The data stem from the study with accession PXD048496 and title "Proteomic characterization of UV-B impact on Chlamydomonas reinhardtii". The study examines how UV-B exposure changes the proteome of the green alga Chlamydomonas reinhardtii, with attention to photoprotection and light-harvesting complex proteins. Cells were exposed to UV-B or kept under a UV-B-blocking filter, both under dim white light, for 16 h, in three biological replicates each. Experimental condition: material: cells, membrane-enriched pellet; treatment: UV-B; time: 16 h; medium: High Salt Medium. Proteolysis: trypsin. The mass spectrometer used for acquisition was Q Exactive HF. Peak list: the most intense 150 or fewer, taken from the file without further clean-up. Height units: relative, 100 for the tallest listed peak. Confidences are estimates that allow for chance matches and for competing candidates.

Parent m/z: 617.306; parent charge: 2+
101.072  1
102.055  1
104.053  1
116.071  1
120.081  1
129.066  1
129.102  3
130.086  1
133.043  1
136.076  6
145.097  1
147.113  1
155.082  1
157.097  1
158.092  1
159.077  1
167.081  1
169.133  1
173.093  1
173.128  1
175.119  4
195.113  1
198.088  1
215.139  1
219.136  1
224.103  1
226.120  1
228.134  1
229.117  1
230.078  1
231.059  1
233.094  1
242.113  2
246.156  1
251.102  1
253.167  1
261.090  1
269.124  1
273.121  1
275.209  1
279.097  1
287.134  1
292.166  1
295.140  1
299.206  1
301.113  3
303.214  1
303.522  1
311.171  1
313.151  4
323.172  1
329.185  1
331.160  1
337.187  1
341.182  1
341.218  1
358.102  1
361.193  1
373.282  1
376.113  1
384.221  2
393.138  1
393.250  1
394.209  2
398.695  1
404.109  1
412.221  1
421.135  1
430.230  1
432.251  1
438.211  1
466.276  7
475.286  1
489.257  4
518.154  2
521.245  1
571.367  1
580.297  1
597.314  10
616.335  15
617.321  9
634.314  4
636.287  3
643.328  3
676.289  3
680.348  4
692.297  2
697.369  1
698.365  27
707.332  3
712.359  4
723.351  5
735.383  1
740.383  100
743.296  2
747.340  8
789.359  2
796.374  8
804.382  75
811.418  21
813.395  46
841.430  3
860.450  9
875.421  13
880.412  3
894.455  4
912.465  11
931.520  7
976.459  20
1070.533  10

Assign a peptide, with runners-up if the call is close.
VGTTAPAM(ox)GAWR
ID confidence: almost certain, 99%

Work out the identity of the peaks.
[(740.383, "y7-CH4SO"), (804.382, "y7"), (811.418, "y8-CH4SO"), (976.459, "y9"), (875.421, "y8"), (912.465, "y9-CH4SO"), (1070.533, "y11-CH4SO"), (175.119, "y1"), (489.257, "y4"), (707.332, "y6"), (636.287, "y5"), (643.328, "y6-CH4SO"), (129.102, "a2"), (412.221, "b5-H2O"), (331.160, "int GTTA"), (341.182, "b4-H2O"), (361.193, "y2"), (157.097, "b2"), (430.230, "b5"), (438.211, "y8²⁺"), (104.053, "immonium M"), (158.092, "y1-NH3")]

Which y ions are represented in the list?
y1, y2, y4, y5, y6, y7, y8 and y9.

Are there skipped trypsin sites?
No, none.

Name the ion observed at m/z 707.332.
The peak at m/z 707.332 is y6: the last 6 residues (AMGAWR), charge 1+.